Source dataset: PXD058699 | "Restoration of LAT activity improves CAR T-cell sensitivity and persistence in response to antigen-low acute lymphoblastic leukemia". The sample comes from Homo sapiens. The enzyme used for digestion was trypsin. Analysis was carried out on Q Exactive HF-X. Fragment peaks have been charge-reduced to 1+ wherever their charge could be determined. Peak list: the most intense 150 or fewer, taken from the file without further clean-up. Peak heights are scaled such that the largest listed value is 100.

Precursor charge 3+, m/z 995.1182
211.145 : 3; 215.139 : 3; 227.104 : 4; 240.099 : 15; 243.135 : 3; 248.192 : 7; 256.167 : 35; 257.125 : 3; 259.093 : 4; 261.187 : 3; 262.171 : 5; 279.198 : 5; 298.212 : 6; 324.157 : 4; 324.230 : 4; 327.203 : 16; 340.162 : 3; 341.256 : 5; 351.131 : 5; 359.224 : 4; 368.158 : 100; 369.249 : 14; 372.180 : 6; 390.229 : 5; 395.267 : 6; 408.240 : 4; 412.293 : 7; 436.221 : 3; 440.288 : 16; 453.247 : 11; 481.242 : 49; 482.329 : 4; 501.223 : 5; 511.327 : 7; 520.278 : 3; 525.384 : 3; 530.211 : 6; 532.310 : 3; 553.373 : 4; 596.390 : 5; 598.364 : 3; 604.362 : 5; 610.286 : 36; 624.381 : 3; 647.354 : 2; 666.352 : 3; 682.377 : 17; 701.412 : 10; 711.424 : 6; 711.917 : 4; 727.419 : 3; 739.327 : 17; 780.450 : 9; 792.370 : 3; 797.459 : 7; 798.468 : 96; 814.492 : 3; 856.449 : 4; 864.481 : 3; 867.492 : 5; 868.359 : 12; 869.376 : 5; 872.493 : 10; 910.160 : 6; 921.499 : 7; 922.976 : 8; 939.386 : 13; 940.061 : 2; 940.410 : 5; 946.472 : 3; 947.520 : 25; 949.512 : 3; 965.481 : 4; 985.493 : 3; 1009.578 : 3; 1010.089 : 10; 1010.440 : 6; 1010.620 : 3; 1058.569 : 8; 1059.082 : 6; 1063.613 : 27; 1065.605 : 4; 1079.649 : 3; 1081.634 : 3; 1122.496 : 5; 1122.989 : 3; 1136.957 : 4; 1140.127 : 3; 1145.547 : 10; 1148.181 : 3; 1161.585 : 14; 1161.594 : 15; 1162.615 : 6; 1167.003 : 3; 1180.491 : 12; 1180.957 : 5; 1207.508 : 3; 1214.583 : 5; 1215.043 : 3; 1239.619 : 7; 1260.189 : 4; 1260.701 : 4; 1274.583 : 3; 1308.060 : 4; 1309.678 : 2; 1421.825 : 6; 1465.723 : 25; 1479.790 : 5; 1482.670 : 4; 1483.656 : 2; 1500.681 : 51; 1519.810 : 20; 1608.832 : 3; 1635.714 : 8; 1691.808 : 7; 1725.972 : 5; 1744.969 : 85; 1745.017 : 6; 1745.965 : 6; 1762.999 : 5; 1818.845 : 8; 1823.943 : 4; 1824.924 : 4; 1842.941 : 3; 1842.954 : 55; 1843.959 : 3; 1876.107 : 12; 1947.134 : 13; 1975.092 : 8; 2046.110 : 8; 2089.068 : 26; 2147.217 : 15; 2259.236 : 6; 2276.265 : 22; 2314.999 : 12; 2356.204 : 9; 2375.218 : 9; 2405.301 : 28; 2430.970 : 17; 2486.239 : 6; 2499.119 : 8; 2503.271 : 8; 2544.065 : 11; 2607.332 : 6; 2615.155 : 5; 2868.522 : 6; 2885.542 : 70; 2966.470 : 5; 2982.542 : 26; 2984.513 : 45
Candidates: unassigned
Observed mass: 2982.333 Da